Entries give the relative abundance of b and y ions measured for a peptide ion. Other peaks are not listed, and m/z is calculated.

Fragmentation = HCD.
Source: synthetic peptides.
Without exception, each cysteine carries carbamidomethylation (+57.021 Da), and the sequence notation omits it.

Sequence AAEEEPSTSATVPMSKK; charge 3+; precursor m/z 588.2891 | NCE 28
617.329|100 y12²⁺
590.333|50 y5
810.893|39 y15²⁺
143.081|29 b2
746.372|29 y14²⁺
681.850|17 y13²⁺
790.449|11 y7
272.124|10 b3
948.518|8 y9
295.670|7 y5²⁺
846.411|7 y16²⁺
1233.651|7 y12
530.209|6 b5
568.803|6 y11²⁺
689.401|6 y6
861.486|6 y8
401.167|5 b4
1049.566|4 y10
362.240|3 y3
474.763|3 y9²⁺
525.287|3 y10²⁺
1136.598|3 y11
147.113|2 y1
493.280|1 y4
902.374|1 b9
1074.459|1 b11

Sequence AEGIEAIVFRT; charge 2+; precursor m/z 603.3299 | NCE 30
835.467|100 y7
706.425|55 y6
258.108|48 b3
1005.573|42 y9
201.087|35 b2
635.388|32 y5
371.193|13 b4
948.551|7 y8
500.235|4 b5
571.272|3 b6

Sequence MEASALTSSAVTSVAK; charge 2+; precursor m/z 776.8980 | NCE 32
950.515|100 y10
261.090|82 b2
1063.599|56 y11
849.468|50 y9
332.127|45 b3
1221.668|28 y13
505.298|26 y5
1134.636|26 y12
762.436|25 y8
1292.706|23 y14
404.250|15 y4
218.150|14 y2
675.404|12 y7
490.197|11 b5
604.366|11 y6
419.159|10 b4
147.113|5 y1
317.218|5 y3
603.281|4 b6
704.328|3 b7
711.378|3 y15²⁺
1421.748|3 y15
878.392|1 b9